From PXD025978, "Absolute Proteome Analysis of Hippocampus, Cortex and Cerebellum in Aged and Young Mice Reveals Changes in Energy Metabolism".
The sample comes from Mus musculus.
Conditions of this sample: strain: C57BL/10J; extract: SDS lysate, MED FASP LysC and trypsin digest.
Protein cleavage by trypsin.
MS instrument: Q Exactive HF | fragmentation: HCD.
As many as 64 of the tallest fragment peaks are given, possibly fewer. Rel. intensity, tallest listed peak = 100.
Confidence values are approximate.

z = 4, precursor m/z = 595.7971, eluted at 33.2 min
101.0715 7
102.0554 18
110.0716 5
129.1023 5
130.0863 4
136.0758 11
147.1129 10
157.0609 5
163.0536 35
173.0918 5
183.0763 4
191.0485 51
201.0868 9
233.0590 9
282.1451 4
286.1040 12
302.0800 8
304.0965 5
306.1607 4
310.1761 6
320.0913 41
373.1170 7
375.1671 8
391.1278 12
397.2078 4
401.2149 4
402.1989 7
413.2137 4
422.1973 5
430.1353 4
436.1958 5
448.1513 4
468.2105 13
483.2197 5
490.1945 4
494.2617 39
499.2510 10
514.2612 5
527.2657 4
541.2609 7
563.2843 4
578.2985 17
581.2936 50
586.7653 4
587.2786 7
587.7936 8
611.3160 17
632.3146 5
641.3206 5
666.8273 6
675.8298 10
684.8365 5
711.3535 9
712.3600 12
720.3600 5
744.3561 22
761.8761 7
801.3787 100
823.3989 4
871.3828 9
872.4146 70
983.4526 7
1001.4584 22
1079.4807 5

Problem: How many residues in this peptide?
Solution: Residues: 21.

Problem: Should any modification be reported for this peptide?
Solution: No, nothing to report.

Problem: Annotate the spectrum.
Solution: 147.1129 is y1 +K, 413.2137 is y3 +HE, 514.2612 is y4 +T, 611.3160 is y5 +P, 306.1607 is y5 2+, 712.3600 is y6 +T, 871.3828 is b7, 436.1958 is b7 2+, 541.2609 is b9 2+ +PI, 641.3206 is b11 2+ +LS, 684.8365 is b12 2+ +S, 720.3600 is b13 2+ +A, 129.1023 is y1-H2O, 130.0863 is y1-NH3, 823.3989 is y7-NH3, 632.3146 is b11-H2O 2+, 675.8298 is b12-H2O 2+, 711.3535 is b13-H2O 2+, 761.8761 is b14-H2O 2+, 101.0715 is immonium Q, 102.0554 is immonium E, 110.0716 is immonium H, 136.0758 is immonium Y

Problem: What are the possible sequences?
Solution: GDRQYNHPILSSATQTPTHEK (near certain, 99%)

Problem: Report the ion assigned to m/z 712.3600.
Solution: It is y6 at m/z 712.3600: the last 6 residues (TPTHEK), charge 1+.

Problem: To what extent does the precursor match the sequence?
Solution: Compared with the calculated m/z (595.7965), the error amounts to +1.1 ppm.